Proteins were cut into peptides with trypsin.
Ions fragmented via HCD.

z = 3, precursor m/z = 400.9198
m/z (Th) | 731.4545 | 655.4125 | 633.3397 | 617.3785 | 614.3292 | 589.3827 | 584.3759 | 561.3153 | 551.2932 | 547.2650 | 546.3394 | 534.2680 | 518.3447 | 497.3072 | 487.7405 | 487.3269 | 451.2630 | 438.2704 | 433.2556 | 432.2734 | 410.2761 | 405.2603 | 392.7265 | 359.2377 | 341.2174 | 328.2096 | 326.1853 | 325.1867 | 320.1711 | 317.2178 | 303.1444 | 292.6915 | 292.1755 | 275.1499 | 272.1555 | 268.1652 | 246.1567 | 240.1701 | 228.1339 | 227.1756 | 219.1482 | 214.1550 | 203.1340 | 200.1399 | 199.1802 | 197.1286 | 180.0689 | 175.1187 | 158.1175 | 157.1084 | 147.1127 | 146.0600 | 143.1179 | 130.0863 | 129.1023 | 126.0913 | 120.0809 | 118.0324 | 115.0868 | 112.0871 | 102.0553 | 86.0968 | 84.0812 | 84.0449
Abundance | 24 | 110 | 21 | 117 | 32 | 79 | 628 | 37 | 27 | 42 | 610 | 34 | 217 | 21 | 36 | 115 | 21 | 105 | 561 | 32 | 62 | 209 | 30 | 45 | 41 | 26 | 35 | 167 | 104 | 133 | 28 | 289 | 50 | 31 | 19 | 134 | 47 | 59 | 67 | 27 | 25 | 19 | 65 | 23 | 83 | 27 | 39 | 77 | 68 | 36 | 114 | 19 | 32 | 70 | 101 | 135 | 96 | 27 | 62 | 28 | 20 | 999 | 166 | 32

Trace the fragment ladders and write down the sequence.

The precursor is at m/z 400.9198, its charge is 3+, and its neutral mass is 1199.738 Da.

y series read C-terminus first; origin at water plus a proton (19.018):
y1 147.1127: +128.0949 = K
y3 317.2178: +170.1051 = a gap that could be A + V, or G + L/I
y ion 487.3269: +170.1091 = a gap that could be A + V, or G + L/I
y ion 584.3759: +97.0490 = P
y ion 655.4125: +71.0366 = A
Final y -> MH+: 545.33 = an unassigned stretch

b series | from N-terminus | start H+ (1.007):
b2 320.1711: +319.1638 = a gap that could be R + Y
b3 433.2556: +113.0845 = L/I
b4 546.3394: +113.0838 = L/I
b5 617.3785: +71.0391 = A

Sequence with mass gaps: [319.1638 Da]LLAP[170.1091 Da][170.1051 Da]K. Any L could be I.

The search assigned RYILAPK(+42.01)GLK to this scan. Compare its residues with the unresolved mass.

319.1638 Da is RY, whose residues add up to 319.164.
170.1091 Da is K(+42.01), whose residues add up to 170.106.
170.1051 Da is GL, whose residues add up to 170.106.
Calculated mass 1199.739 Da; observed 1199.738 Da.

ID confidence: strong, 90%
Fragment annotation:
m/z 84.0812: Imm-K-17
m/z 86.0968: Imm-L/I
m/z 112.0871: Imm-R-17
m/z 126.0913: Imm-K(ac)-17
m/z 129.1023: y1-18
m/z 130.0863: y1-17
m/z 143.1179: Imm-K(ac)
m/z 147.1127: y1
m/z 199.1802: internal IL-28
m/z 200.1399: internal K(+42.01)G-28
m/z 227.1756: internal IL
m/z 228.1339: internal K(+42.01)G
m/z 240.1701: internal PK(+42.01)-28
m/z 268.1652: internal PK(+42.01)
m/z 292.1755: a2
m/z 292.6915: y5(2+)
m/z 303.1444: b2-17
m/z 317.2178: y3
m/z 320.1711: b2
m/z 325.1867: internal PK(+42.01)G
m/z 328.2096: y6(2+)
m/z 341.2174: internal K(+42.01)GL
m/z 405.2603: a3
m/z 433.2556: b3
m/z 438.2704: internal PK(+42.01)GL
m/z 487.3269: y4
m/z 518.3447: a4
m/z 546.3394: b4
m/z 584.3759: y5
m/z 589.3827: a5
m/z 617.3785: b5
m/z 655.4125: y6